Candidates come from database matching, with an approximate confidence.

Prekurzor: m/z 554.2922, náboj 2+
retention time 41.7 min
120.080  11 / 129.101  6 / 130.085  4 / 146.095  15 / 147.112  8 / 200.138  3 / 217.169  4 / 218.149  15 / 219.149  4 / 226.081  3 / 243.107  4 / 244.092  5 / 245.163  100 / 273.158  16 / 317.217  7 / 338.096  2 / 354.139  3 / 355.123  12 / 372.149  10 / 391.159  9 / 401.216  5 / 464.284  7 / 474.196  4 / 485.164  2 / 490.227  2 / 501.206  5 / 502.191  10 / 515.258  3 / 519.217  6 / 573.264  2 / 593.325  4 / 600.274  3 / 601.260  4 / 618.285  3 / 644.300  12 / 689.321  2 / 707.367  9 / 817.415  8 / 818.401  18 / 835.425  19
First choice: (+26)-FVQNEFVAK (0.85)
PTMs: an acetaldehyde adduct on the N-terminus
Matched intensity: 85%
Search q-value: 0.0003
Order not fixed by the main ion series: F1-V2
Ions assigned: 245.163 = a2+; 835.425 = y7+; 818.401 = y7-NH3+; 273.158 = b2+; 218.149 = y2+; 146.095 = a1+; 644.300 = b5+; 120.080 = F immonium; 372.149 = int QNE; 391.159 = int NEF; 707.367 = y6+; 147.112 = y1+; 817.415 = y7-H2O+; 464.284 = y4+; 317.217 = y3+; 129.101 = y1-H2O+; 519.217 = int QNEF; 401.216 = b3+; 244.092 = int NE; 243.107 = int QN; 130.085 = y1-NH3+; 593.325 = y5+; 226.081 = int NE-H2O; 515.258 = b4+; 354.139 = int QNE-H2O; 200.138 = y2-H2O+; 490.227 = int NEFV

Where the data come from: Source organism: Flavobacterium johnsoniae UW101. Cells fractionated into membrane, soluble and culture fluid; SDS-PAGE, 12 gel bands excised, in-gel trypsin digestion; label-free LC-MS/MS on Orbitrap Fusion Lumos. The sample: strain: UW101; material: soluble fraction; extract: SDS-PAGE gel bands, trypsin digest. Digestion: trypsin. The instrument was Orbitrap Fusion Lumos.